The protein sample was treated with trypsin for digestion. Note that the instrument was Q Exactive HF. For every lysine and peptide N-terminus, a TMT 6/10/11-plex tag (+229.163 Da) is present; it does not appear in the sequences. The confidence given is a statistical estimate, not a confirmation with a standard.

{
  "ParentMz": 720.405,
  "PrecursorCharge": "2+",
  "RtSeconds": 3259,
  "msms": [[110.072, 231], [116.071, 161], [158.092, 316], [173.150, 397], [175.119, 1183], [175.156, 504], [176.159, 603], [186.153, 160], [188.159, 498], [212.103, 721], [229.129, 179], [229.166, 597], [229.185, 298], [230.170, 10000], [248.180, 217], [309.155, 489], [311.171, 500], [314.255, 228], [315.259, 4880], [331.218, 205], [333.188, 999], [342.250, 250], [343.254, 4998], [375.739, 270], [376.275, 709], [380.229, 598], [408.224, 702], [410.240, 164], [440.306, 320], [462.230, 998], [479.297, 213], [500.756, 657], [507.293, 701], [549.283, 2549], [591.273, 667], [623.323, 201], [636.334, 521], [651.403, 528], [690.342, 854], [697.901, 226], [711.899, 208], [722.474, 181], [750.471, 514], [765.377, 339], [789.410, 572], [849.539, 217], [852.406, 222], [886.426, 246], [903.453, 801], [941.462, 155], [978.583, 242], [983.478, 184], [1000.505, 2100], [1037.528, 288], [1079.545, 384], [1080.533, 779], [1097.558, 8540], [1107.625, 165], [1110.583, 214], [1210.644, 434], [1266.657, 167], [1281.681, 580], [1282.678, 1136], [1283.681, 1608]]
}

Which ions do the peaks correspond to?
intact tag 230.170
y(10) 1097.558
b(1) 343.254
a(1) 315.259
y(10)++ 549.283
y(9) 1000.505
y(1) 175.119
y(3) 333.188
y(4) 462.230
y(6) 690.342
y(8) 903.453
y(10)-NH3 1080.533
internal PN 212.103
internal PPNV 408.224
internal PPNVV 507.293
y(5) 591.273
y(9)++ 500.756
y(7) 789.410
b(4) 651.403
internal PPNVVE 636.334
b(5) 750.471
internal PNV 311.171
internal PPN 309.155
y(10)-H2O 1079.545
b(2) 440.306
y(1)-NH3 158.092
y(8)-NH3 886.426
b(7) 978.583
b(6) 849.539
parent-NH3++ 711.899
y(9)-NH3 983.478
a(5) 722.474
y(2)-NH3 229.129
b(8) 1107.625
internal PNVV 410.240

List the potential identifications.
LPPNVVEESAR
Confidence in the match: 99%

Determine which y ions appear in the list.
y1, y3, y4, y5, y6, y7, y8, y9 and y10.

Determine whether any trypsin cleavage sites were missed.
Missed sites: 0.

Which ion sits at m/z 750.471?
Assignment for m/z 750.471: b(5), i.e. the first 5 residues (LPPNV), charge 1+.